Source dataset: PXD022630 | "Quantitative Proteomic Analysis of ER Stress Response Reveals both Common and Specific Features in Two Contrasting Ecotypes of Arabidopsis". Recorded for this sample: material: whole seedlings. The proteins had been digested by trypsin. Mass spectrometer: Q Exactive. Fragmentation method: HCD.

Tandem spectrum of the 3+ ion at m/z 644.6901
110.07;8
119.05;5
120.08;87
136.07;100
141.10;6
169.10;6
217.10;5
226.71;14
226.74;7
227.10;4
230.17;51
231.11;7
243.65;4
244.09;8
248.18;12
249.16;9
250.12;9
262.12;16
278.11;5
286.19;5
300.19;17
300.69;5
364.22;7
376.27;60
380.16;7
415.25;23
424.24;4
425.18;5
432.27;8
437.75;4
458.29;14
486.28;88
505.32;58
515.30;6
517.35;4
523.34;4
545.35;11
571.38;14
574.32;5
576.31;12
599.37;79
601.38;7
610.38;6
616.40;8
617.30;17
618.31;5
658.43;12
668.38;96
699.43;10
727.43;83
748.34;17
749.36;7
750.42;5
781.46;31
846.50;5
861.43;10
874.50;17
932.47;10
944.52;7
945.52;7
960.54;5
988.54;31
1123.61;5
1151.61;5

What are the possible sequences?
[TMT6plex]-GQALQFNYLYEK[TMT6plex]
Probability correct: 99%

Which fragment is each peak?
120.08  imm(F)
136.07  imm(Y)
230.17  tag ion
250.12  internal-NY-CO
262.12  internal-FN
278.11  internal-NY
376.27  y1
415.25  b2
425.18  internal-FNY
458.29  a3
486.28  b3
505.32  y2
571.38  a4
599.37  b4
668.38  y3
699.43  a5
727.43  b5
781.46  y4
846.50  a6
874.50  b6
944.52  y5
945.52  y5+i
960.54  a7
988.54  b7
1123.61  a8
1151.61  b8

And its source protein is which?
Nudix hydrolase 3 (NUDT3, Q8L831), residues 678 to 689; the same sequence is also encoded elsewhere (other genes: 2).

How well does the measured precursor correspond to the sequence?
We calculate m/z 644.6926, so the error is -3.8 ppm.

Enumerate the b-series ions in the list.
b2, b3, b4, b5, b6, b7 and b8.